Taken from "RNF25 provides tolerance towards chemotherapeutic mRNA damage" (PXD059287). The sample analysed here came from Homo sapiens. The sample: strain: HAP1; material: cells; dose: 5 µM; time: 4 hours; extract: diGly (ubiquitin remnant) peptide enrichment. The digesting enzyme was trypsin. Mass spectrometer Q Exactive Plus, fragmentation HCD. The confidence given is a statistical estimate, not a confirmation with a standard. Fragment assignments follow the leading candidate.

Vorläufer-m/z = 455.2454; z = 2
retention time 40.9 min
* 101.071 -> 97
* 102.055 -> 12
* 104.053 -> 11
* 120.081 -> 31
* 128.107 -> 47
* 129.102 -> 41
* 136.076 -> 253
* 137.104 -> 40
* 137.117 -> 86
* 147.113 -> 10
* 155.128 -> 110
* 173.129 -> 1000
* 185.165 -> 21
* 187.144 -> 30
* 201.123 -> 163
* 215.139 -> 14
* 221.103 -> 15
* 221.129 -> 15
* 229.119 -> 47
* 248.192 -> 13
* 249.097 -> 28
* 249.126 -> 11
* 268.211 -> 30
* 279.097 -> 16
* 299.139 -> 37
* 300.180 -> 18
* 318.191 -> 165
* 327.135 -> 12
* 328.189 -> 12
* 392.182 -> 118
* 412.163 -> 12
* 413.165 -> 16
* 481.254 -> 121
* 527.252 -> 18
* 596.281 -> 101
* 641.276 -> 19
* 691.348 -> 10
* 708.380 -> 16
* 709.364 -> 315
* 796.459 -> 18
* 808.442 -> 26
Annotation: y1+ +K[+8.0142] (155.128); y2+ +Y (318.191); y3+ +Y (481.254); y4+ +D (596.281); y5+ +L (709.364); y6+ +V (808.442); b2+ +TV (201.123); y1-H2O+ (137.117); y2-H2O+ (300.180); y5-H2O+ (691.348); a2+ (173.129); internal-LD (229.119); internal-DY (279.097); internal-YY-CO (299.139); internal-YY (327.135); internal-VLD (328.189); internal-LDY (392.182); imm Y (136.076)
First choice: TVLDYYK[+8.0142]
Probability: 99%
Mods: a heavy SILAC label on K7
Elemental formula: C37[13C]6H64N6[15N]2O13
Calculated mass: 908.4735 Da
Bond coverage: 6 of 6
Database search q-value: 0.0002
Protein: BTB/POZ domain-containing protein KCTD20 (KCTD20, Q7Z5Y7)
Protein positions: 177-183
Species: Homo sapiens
Neutral mass: 908.476 Da
Residues the ladder does not order: none